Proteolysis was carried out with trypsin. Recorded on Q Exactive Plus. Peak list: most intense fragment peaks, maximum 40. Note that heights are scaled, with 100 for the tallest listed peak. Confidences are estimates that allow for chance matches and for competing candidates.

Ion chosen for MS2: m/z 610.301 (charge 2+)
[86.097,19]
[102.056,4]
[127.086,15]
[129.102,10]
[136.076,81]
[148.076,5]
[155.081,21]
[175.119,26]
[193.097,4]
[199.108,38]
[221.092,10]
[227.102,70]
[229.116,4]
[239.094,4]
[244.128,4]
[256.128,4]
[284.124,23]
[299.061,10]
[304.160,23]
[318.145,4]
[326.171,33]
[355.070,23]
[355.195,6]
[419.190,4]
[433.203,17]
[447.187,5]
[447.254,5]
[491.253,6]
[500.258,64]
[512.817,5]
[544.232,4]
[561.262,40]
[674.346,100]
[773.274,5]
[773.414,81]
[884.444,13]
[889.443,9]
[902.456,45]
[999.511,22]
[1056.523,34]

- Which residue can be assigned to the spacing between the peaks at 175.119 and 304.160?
  A gap of 129.041 fits glutamate (E), residue mass 129.043.

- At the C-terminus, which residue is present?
  Arginine, R.

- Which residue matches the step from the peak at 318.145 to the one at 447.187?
  The interval measures 129.042 and matches glutamate (E), residue mass 129.043.

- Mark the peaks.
  175.12 y1; 304.16 y2; 433.20 y3; 561.26 y4; 674.35 y5; 773.41 y6; 902.46 y7; 999.51 y8; 500.26 y8^2; 1056.52 y9; 221.09 b2; 318.15 b3; 447.19 b4; 544.23 y4-NH3; 884.44 y7-H2O; 491.25 y8-H2O^2; 193.10 a2; 419.19 a4; 127.09 internal-GP-CO; 155.08 internal-GP; 199.11 internal-PE-CO; 227.10 internal-PE; 229.12 internal-EV; 284.12 internal-GPE; 326.17 internal-PEV; 86.10 immonium L/I; 102.06 immonium E; 136.08 immonium Y

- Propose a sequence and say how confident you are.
  1. YGPEVLQEER (confident)

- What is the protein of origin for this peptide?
  tRNA-splicing endonuclease subunit Sen2 (tsen2.L, Q6GPB4), residues 193 to 202.

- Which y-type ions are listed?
  y1, y2, y3, y4, y5, y6, y7, y8 and y9.

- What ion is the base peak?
  The ion at m/z 674.346 is y5, corresponding to the last 5 residues (LQEER), charge 1+.

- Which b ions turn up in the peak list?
  b2, b3 and b4.